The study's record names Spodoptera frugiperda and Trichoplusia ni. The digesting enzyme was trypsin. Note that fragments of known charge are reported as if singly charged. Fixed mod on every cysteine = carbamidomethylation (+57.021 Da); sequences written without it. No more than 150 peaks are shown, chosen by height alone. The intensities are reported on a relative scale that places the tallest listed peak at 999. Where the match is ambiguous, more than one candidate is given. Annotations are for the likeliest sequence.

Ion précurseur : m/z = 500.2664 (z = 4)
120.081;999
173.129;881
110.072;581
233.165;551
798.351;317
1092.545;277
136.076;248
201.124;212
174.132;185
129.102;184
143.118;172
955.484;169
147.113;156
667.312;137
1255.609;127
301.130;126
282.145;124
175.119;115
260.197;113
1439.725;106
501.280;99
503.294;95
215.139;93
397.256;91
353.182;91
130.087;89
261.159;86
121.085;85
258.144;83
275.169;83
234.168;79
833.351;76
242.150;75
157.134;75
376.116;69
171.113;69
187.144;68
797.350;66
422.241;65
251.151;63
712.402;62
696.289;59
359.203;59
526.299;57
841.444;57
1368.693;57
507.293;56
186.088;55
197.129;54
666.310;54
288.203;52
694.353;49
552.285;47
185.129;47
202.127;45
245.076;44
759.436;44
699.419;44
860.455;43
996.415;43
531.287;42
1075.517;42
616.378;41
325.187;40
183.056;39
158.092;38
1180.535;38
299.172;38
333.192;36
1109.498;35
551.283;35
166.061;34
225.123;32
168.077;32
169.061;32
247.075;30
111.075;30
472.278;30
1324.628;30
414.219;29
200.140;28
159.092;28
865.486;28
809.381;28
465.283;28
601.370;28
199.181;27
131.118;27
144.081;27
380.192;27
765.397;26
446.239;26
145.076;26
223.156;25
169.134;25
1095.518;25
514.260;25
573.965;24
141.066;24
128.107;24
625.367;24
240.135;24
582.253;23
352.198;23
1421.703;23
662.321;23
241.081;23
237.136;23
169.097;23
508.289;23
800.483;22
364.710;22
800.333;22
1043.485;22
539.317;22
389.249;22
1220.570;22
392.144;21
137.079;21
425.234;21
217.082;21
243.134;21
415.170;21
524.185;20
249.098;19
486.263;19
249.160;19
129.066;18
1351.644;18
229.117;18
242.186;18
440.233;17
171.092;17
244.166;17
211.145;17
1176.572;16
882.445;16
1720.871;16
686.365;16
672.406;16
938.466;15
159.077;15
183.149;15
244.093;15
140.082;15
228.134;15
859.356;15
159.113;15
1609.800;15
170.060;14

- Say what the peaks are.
  m/z 147.113: y1+ +K
m/z 260.197: y2+ +L
m/z 397.256: y3+ +H
m/z 526.299: y4+ +E
m/z 625.367: y5+ +V
m/z 712.402: y6+ +S
m/z 841.444: y7+ +E
m/z 955.484: y8+ +N
m/z 1092.545: y9+ +H
m/z 1255.609: y10+ +Y
m/z 1368.693: y11+ +L
m/z 1439.725: y12+ +A
m/z 261.159: b2+ +FI
m/z 446.239: b4+ +QG
m/z 129.102: y1-H2O+
m/z 130.087: y1-NH3+
m/z 242.186: y2-H2O+
m/z 508.289: y4-H2O+
m/z 938.466: y8-NH3+
m/z 1075.517: y9-NH3+
m/z 233.165: a2+
m/z 143.118: internal GL-CO
m/z 157.134: internal LA-CO
m/z 158.092: internal QG-CO
m/z 171.113: internal GL
m/z 185.129: internal LA
m/z 186.088: internal QG
m/z 201.124: internal VE-CO
m/z 217.082: internal ES
m/z 223.156: internal HL-CO
m/z 229.117: internal VE
m/z 242.150: internal IQ
m/z 244.093: internal NE
m/z 251.151: internal HL
m/z 299.172: internal IQG
m/z 301.130: internal YH
m/z 380.192: internal EHL
m/z 415.170: internal YHN
m/z 110.072: imm(H)
m/z 120.081: imm(F)
m/z 136.076: imm(Y)
m/z 111.075: imm(H) isotope
m/z 121.085: imm(F) isotope
m/z 137.079: imm(Y) isotope
m/z 202.127: internal VE-CO isotope
m/z 234.168: a2+ isotope

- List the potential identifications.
  FIQGLALYHNESVEHLK
Conf.: 99%
Alternatives: none

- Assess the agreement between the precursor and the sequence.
  The theoretical value, m/z 500.2665, yields a relative error of -0.3 ppm.

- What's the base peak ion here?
  The annotation at m/z 120.081 is imm(F), which stands for the immonium ion of phenylalanine.